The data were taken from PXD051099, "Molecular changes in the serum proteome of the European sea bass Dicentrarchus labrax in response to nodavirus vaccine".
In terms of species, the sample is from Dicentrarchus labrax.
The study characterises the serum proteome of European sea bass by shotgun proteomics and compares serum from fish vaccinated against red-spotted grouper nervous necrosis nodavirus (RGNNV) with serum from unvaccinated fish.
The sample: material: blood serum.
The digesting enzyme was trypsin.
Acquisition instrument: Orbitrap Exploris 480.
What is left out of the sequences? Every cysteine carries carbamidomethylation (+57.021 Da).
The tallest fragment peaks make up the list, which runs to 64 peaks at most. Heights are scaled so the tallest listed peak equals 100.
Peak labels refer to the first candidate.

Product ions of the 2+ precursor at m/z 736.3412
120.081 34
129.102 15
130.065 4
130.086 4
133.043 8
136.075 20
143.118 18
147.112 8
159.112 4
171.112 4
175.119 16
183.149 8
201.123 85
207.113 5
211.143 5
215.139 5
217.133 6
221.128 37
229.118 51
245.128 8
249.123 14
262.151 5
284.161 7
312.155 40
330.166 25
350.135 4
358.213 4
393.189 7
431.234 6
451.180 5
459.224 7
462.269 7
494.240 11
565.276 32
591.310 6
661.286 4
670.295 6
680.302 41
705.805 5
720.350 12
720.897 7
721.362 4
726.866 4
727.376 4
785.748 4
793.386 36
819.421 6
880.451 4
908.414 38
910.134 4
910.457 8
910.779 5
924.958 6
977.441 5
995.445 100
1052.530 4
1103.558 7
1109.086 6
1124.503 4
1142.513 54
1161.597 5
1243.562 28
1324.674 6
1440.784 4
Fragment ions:
175.12 y1
393.19 y3
494.24 y4
565.28 y5
680.30 y6
793.39 y7
908.41 y8
995.45 y9
1142.51 y10
1243.56 y11
229.12 b2
330.17 b3
977.44 y9-H2O
1124.50 y10-H2O
312.16 b3-H2O
459.22 b4-H2O
661.29 b6-H2O
201.12 a2
215.14 int LT
221.13 int TF-CO
249.12 int TF
350.14 int FSD
451.18 int TFSD
120.08 immonium F
Top hit: DLTFSDIDATSMR (confidence 98%)
Mods: none
Molecular formula: C61H98N16O24S
Calculated mass: 1470.6661 Da
Precursor mass error: +1.2 ppm
From protein: Fibronectin (fn1b, A0A8C4NUH6)
Protein positions: 1727-1739
Organism: Dicentrarchus labrax